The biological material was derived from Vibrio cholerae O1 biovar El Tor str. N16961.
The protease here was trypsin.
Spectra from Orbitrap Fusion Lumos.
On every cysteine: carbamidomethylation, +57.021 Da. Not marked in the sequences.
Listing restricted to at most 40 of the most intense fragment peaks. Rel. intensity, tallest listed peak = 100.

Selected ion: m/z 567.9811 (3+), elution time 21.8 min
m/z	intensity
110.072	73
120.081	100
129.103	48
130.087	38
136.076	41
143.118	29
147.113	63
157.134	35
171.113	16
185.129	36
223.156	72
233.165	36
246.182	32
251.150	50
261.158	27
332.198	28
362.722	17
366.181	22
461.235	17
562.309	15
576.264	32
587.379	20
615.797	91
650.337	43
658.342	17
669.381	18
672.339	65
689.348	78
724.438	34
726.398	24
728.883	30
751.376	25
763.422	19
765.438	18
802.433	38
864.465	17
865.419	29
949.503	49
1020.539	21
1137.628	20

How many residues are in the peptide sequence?
It contains 15 residues.

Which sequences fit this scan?
HINSLADNLHDILVK [99%]

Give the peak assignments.
147.113 is y1+ | 246.182 is y2+ | 587.379 is y5+ | 724.438 is y6+ | 362.722 is y6++ | 1137.628 is y10+ | 669.381 is y12++ | 726.398 is y13++ | 251.150 is b2+ | 751.376 is b7+ | 865.419 is b8+ | 615.797 is b11++ | 672.339 is b12++ | 728.883 is b13++ | 129.103 is y1-H2O+ | 130.087 is y1-NH3+ | 223.156 is a2+ | 562.309 is p-NH3+++ | 157.134 is LA-CO internal | 185.129 is LA internal | 110.072 is H immonium

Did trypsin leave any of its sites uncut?
Count: 0.

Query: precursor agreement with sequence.
Computed m/z 567.9809, giving +0.3 ppm error.

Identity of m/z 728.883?
It is b13++ at m/z 728.883: the first 13 residues (HINSLADNLHDIL), charge 2+.